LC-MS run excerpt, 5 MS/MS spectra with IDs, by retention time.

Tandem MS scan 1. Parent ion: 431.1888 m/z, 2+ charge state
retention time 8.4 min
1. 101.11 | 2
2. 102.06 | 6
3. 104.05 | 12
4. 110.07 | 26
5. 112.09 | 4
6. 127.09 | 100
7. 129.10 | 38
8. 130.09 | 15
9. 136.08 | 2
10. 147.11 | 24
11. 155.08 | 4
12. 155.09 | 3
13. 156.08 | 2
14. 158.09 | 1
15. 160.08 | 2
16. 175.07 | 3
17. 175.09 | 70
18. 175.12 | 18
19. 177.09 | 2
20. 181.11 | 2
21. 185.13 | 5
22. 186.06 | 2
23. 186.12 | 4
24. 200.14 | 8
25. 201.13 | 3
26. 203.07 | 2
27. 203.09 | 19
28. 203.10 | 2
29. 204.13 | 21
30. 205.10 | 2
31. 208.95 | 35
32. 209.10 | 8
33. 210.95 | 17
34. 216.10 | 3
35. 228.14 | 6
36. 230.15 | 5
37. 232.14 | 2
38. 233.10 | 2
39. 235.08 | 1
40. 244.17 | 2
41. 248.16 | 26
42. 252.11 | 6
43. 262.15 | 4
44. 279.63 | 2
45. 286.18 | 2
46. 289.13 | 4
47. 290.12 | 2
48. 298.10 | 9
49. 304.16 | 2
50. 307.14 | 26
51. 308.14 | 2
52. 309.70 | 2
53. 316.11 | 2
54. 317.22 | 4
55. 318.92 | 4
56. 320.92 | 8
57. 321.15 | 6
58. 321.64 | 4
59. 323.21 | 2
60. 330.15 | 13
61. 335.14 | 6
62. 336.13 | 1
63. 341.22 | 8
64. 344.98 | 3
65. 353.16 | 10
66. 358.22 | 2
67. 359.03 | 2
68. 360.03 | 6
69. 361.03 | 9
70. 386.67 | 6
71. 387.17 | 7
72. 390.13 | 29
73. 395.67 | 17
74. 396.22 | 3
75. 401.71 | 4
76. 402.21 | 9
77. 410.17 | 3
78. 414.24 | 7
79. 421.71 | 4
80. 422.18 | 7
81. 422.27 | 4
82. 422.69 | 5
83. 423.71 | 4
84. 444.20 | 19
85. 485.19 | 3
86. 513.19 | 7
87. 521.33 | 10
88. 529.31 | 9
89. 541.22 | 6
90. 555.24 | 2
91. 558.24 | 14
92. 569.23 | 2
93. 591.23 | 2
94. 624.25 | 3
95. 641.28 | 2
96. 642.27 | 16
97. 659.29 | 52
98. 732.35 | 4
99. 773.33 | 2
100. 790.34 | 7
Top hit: AMTNHC[Carbamidomethyl]K
Certainty: 0.99
Not ruled out: none in contention
Precursor mass error: -0.3 ppm
Matched intensity: 45%
Protein match: Zinc finger protein 638 (ZNF638, Q14966)
Precursor neutral mass: 860.363 Da
Annotated peaks: y1 = 147.11; y2 = 307.14; y3 = 444.20; y4 = 558.24; y4++ = 279.63; y5 = 659.29; y5++ = 330.15; y6 = 790.34; y6++ = 395.67; b2 = 203.09; b5 = 555.24; y1-H2O = 129.10; y1-NH3 = 130.09; y2-H2O = 289.13; y2-NH3 = 290.12; y4-NH3 = 541.22; y5-H2O = 641.28; y5-NH3 = 642.27; y5-H2O++ = 321.15; y6-H2O++ = 386.67; a2 = 175.09; internal-TNH-H2O = 335.14; internal-TNH = 353.16; internal-TNHC[Carbamidomethyl] = 513.19; K immonium = 101.11; M immonium = 104.05; H immonium = 110.07

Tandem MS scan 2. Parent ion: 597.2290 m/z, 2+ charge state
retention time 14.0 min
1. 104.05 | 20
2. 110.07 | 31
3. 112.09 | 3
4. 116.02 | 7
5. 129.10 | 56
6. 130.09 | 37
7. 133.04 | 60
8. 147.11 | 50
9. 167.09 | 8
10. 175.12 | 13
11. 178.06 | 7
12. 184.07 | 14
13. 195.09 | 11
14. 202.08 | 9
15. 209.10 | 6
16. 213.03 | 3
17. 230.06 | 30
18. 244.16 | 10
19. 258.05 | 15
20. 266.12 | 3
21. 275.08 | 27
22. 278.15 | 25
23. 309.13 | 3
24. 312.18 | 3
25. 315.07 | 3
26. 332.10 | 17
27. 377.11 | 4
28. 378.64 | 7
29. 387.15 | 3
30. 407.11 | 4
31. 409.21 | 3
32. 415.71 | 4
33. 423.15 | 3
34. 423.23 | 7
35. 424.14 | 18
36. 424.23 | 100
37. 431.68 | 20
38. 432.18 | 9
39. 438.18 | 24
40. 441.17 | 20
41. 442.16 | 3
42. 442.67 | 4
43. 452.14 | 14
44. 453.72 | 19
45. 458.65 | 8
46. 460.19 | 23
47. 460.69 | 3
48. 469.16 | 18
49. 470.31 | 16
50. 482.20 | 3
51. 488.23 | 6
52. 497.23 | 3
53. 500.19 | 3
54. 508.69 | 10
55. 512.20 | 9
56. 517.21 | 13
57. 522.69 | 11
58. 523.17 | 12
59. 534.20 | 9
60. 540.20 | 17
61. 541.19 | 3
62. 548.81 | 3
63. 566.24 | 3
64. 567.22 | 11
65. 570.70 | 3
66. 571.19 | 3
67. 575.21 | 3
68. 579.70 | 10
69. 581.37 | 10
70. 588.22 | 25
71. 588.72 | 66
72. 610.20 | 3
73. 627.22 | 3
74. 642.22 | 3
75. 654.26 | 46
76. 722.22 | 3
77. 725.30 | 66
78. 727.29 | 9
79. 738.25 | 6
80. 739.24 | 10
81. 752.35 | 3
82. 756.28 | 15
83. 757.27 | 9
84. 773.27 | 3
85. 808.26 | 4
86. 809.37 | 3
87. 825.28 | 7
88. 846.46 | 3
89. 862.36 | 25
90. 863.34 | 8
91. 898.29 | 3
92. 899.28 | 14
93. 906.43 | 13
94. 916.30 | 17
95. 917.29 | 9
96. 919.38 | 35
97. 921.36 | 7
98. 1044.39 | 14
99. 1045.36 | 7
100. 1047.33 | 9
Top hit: C[Carbamidomethyl]NGHASEC[Carbamidomethyl]MK
Certainty: 0.99
Not ruled out: none in contention
Precursor mass error: +0.9 ppm
Matched intensity: 63%
Protein match: Laminin subunit gamma-1 (LAMC1, P11047)
Precursor neutral mass: 1192.443 Da
Annotated peaks: y1 = 147.11; y2 = 278.15; y3 = 438.18; y5 = 654.26; y6 = 725.30; y7 = 862.36; y7++ = 431.68; y8 = 919.38; y8++ = 460.19; y9++ = 517.21; b2 = 275.08; b3 = 332.10; b4 = 469.16; b5 = 540.20; b6 = 627.22; b7 = 756.28; b7++ = 378.64; b8 = 916.30; b8++ = 458.65; y1-H2O = 129.10; y1-NH3 = 130.09; b2-NH3 = 258.05; b3-NH3 = 315.07; b4-NH3 = 452.14; b5-NH3 = 523.17; b6-NH3 = 610.20; b7-NH3 = 739.24; b8-H2O = 898.29; b8-NH3 = 899.28; a1 = 133.04; a4 = 441.17; p-H2O++ = 588.22; p-NH3++ = 588.72; internal-GH-CO = 167.09; internal-GH = 195.09; internal-HA = 209.10; internal-GHA = 266.12; internal-SEC[Carbamidomethyl] = 377.11; M immonium = 104.05; H immonium = 110.07

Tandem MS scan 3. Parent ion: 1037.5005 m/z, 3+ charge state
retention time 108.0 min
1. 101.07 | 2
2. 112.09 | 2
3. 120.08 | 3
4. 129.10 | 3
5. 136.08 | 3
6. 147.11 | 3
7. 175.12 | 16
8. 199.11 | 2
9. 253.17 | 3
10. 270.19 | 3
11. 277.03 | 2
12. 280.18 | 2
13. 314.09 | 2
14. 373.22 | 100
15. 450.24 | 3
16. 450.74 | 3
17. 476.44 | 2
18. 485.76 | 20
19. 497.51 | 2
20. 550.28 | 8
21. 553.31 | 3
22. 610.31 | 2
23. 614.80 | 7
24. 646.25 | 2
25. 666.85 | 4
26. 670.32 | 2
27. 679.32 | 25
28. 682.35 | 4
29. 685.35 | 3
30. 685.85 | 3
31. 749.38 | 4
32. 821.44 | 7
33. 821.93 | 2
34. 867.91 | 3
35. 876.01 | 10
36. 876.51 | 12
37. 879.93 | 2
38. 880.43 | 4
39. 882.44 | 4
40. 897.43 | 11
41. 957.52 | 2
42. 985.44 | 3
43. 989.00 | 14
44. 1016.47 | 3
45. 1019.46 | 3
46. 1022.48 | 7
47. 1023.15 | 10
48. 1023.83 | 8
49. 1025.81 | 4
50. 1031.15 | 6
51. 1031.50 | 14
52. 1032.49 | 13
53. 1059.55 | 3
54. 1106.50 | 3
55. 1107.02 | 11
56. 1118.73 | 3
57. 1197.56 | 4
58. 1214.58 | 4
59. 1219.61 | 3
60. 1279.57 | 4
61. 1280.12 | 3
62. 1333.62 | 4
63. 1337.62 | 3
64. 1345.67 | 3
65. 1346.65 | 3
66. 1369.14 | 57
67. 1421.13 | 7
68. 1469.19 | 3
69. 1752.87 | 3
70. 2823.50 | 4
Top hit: IRGPEESQPPQLYAADEEEAPGTRDPTR isolated at M+1
Certainty: 0.90
Not ruled out: none in contention
Matched intensity: 64%
Protein match: Exosome complex component MTR3 (EXOSC6, Q5RKV6)
Precursor neutral mass: 3109.480 Da (M+1 peak)
Annotated peaks: y1 = 175.12; y3 = 373.22; y8++ = 450.24; y9++ = 485.76; y10++ = 550.28; y11++ = 614.80; y12++ = 679.32; y20++ = 1107.02; y22++ = 1214.58; b2 = 270.19; b5 = 553.31; b6 = 682.35; b8 = 897.43; b11 = 1219.61; b11++ = 610.31; b12++ = 666.85; b16 = 1752.87; b25++ = 1369.14; y8-NH3 = 882.44; y12-H2O++ = 670.32; b2-NH3 = 253.17; b8-NH3 = 880.43; p-H2O+++ = 1031.15; p-NH3+++ = 1031.50; Q immonium = 101.07; R-NH3 immonium = 112.09; Y immonium = 136.08

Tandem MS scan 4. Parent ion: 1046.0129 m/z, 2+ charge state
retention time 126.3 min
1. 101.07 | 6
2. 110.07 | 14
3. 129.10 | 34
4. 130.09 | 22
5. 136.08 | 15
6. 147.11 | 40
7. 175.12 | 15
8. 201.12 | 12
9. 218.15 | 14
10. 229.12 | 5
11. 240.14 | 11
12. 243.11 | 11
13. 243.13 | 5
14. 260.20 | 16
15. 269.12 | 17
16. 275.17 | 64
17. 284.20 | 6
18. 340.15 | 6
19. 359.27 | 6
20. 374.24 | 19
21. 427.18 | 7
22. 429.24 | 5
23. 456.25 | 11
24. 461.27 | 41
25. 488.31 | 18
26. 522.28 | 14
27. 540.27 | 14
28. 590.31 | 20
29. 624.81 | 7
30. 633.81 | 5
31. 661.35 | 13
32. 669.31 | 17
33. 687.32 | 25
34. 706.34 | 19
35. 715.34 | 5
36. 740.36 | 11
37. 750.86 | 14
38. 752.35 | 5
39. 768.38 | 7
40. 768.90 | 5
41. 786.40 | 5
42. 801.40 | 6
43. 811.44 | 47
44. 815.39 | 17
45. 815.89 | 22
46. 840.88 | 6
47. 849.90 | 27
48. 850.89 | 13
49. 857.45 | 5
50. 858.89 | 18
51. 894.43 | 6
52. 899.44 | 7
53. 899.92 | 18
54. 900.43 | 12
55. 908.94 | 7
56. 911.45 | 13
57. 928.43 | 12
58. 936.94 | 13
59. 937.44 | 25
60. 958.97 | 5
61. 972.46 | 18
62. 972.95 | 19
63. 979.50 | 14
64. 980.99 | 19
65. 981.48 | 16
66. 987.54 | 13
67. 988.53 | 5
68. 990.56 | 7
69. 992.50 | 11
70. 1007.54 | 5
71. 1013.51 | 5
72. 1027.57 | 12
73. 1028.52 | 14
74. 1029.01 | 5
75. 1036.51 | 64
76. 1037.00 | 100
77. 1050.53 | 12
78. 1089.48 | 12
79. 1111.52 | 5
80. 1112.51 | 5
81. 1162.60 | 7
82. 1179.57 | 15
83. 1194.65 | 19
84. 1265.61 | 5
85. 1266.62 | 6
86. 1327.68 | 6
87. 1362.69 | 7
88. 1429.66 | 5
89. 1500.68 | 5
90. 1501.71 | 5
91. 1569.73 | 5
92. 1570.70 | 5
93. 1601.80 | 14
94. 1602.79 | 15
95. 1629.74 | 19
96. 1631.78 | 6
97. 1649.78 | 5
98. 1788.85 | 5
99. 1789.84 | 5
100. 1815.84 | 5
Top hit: ERHVSIQEAESYAESVGAK isolated at M+1
Certainty: 0.90
Not ruled out: none in contention
Matched intensity: 61%
Protein match: Ras-related protein Rab-21 (RAB21, Q9UL25)
Precursor neutral mass: 2090.011 Da (M+1 peak)
Annotated peaks: y1 = 147.11; y2 = 218.15; y3 = 275.17; y4 = 374.24; y5 = 461.27; y6 = 590.31; y7 = 661.35; y9 = 911.45; y11 = 1111.52; y18++ = 980.99; b4 = 522.28; b8 = 979.50; b9 = 1050.53; b10 = 1179.57; b11 = 1266.62; b11++ = 633.81; b12 = 1429.66; b12++ = 715.34; b13 = 1500.68; b13++ = 750.86; b14 = 1629.74; b14++ = 815.39; b15++ = 858.89; b16 = 1815.84; b17++ = 936.94; b18++ = 972.46; y1-H2O = 129.10; y1-NH3 = 130.09; y2-NH3 = 201.12; y9-NH3 = 894.43; y16-H2O = 1649.78; b2-NH3 = 269.12; b11-H2O++ = 624.81; b12-H2O++ = 706.34; b15-H2O++ = 849.90; b16-H2O++ = 899.44; b16-NH3++ = 899.92; b17-NH3++ = 928.43; p-H2O++ = 1036.51; p-NH3++ = 1037.00; Q immonium = 101.07; H immonium = 110.07; Y immonium = 136.08; b14++ isotope = 815.89; b17++ isotope = 937.44

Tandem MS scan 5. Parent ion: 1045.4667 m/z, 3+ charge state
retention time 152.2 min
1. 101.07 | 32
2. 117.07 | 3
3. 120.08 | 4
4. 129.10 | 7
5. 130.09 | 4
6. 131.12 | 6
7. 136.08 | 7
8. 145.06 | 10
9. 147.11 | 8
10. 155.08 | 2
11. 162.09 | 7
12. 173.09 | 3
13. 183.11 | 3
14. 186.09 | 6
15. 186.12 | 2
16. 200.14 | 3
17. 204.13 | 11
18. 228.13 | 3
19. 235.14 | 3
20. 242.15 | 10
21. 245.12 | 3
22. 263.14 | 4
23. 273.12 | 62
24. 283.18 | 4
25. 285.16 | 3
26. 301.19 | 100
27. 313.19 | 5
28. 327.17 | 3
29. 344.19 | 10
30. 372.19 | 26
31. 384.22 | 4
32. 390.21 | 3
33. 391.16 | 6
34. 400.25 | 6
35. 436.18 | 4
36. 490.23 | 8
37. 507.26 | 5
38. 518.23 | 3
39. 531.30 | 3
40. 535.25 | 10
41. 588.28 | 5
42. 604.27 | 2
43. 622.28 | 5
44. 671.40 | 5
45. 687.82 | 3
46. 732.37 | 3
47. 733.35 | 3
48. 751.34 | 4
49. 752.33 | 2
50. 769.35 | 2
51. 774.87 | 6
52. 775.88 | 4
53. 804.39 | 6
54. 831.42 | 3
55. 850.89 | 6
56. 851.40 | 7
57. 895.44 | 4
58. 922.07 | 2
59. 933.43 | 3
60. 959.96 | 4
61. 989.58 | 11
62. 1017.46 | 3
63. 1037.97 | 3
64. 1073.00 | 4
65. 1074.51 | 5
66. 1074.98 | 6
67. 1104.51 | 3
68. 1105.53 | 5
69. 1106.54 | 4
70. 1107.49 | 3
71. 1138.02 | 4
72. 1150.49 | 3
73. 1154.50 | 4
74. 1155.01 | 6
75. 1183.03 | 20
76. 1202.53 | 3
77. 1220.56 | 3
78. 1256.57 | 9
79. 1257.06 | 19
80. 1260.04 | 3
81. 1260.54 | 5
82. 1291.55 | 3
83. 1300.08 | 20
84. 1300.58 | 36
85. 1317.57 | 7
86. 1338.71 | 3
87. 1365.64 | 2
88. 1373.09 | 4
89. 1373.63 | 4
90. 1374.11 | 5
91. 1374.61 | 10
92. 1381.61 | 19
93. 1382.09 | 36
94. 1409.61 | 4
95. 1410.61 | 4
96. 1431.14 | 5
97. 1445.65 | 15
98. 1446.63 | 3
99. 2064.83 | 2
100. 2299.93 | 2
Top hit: SGQVYSFGC[Carbamidomethyl]NDEGALGRDTSVEGSEMVPGK isolated at M+1
Certainty: 0.90
Not ruled out: none in contention
Matched intensity: 64%
Protein match: Regulator of chromosome condensation (RCC1, P18754)
Precursor neutral mass: 3133.378 Da (M+1 peak)
Annotated peaks: y1 = 147.11; y2 = 204.13; y3 = 301.19; y4 = 400.25; y5 = 531.30; y8 = 804.39; y9 = 933.43; y15++ = 774.87; y16++ = 831.42; y18++ = 895.44; y19++ = 959.96; y21++ = 1074.51; y23++ = 1183.03; y25++ = 1300.08; y26++ = 1381.61; y27++ = 1431.14; b2 = 145.06; b3 = 273.12; b4 = 372.19; b5 = 535.25; b6 = 622.28; b7 = 769.35; y1-H2O = 129.10; y1-NH3 = 130.09; y2-H2O = 186.12; y3-H2O = 283.18; y25-NH3++ = 1291.55; y26-NH3++ = 1373.09; b5-NH3 = 518.23; b6-H2O = 604.27; b7-H2O = 751.34; b7-NH3 = 752.33; a2 = 117.07; a3 = 245.12; a4 = 344.19; a5 = 507.26; internal-PG = 155.08; internal-GQ = 186.09; internal-QV-CO = 200.14; internal-QV = 228.13; internal-VY-CO = 235.14; internal-GAL = 242.15; internal-VY = 263.14; internal-GQV = 285.16; Q immonium = 101.07; F immonium = 120.08; Y immonium = 136.08; y25++ isotope = 1300.58

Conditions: Organism: Homo sapiens. Digested with trypsin. The experiment used HCD for fragmentation.